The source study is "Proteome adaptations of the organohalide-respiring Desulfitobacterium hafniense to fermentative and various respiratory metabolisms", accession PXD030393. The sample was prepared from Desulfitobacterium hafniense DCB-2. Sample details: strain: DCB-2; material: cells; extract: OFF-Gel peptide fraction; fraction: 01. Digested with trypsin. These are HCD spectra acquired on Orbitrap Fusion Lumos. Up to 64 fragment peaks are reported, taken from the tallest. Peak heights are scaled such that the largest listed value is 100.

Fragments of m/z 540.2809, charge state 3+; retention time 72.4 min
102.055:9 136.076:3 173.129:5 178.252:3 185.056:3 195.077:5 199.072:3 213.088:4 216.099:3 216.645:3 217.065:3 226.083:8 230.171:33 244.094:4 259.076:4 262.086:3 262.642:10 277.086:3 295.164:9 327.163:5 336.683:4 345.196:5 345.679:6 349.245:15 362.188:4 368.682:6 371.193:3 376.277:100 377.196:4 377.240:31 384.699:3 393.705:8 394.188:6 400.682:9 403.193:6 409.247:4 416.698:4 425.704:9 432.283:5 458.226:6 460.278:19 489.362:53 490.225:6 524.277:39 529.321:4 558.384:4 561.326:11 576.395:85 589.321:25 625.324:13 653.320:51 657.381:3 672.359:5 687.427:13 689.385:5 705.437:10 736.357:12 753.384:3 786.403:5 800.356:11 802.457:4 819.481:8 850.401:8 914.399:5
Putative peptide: (+229.16)-FM(+15.99)EM(+15.99)NESLK(+229.16)
Reliability: almost certain, 99%
Theoretical neutral mass: 1617.8148 Da; Precursor mass error: +3.7 ppm; Explained intensity: 75%; Bonds covered: 8 of 8; Source protein: NADH-quinone oxidoreductase subunit D (nuoD, Q24UB8); Species: Desulfitobacterium hafniense
Peaks accounted for:
- y1+, 376.277
- y3+, 576.395
- y2+, 489.362
- b3+, 653.320
- b2+, 524.277
- whole tag, 230.171
- b1+, 377.240
- b3-CH4SO+, 589.321
- b2-CH4SO+, 460.278
- a1+, 349.245
- a3+, 625.324
- y4-H2O+, 687.427
- b4-CH4SO+, 736.357
- b4+, 800.356
- y4+, 705.437
- immonium E, 102.055
- y5+, 819.481
- b5-CH4SO+, 850.401
- internal-NE-H2O, 226.083
- b5+, 914.399
- internal-NE, 244.094
- y3-H2O+, 558.384
- internal-M(+15.99)E-H2O, 259.076
- y5-NH3+, 802.457
- internal-M(+15.99)E, 277.086
- internal-M(+15.99)N, 262.086
- internal-NE-CO, 216.099